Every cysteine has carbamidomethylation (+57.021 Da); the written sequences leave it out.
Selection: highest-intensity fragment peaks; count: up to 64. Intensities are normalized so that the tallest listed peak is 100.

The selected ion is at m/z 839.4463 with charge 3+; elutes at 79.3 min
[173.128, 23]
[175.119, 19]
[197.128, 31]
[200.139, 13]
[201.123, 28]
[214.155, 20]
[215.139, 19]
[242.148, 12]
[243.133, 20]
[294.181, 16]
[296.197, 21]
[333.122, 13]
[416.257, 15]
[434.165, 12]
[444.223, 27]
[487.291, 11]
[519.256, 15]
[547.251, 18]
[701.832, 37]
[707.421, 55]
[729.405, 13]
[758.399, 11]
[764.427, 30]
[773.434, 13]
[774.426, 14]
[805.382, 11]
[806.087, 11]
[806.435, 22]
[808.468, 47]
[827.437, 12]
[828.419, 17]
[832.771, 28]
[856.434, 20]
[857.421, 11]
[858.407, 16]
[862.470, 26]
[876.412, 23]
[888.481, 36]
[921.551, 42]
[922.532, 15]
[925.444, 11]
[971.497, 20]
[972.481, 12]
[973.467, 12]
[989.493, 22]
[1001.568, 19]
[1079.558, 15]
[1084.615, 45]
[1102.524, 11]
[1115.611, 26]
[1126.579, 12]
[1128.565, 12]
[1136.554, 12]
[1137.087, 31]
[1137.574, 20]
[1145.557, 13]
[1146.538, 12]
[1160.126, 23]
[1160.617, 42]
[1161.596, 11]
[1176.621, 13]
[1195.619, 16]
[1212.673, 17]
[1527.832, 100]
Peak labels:
707.421 y6
808.468 y7 +T
921.551 y8 +I
1084.615 y9 +Y
1212.673 y10 +Q
1527.832 y13 +PAF
764.427 y13(2+)
201.123 b2 +IS
805.382 b8
876.412 b9 +A
989.493 b10 +I
296.197 b3-H2O
858.407 b9-H2O
971.497 b10-H2O
173.128 a2
333.122 int GGM(+15.99)A
444.223 int PAFQ
Plausible peptides:
1. ISLETGGM(+15.99)AIPAFQYITPNHIVK [highly likely]
Mods: oxidation on M8
Chemical formula: C115H182N28O33S
Mass error: +1.0 ppm
Intensity explained: 39%
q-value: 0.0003
Precursor neutral mass: 2515.317 Da

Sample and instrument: The sample was prepared from Nasonia vitripennis. Digested with trypsin. Measured on Q Exactive HF.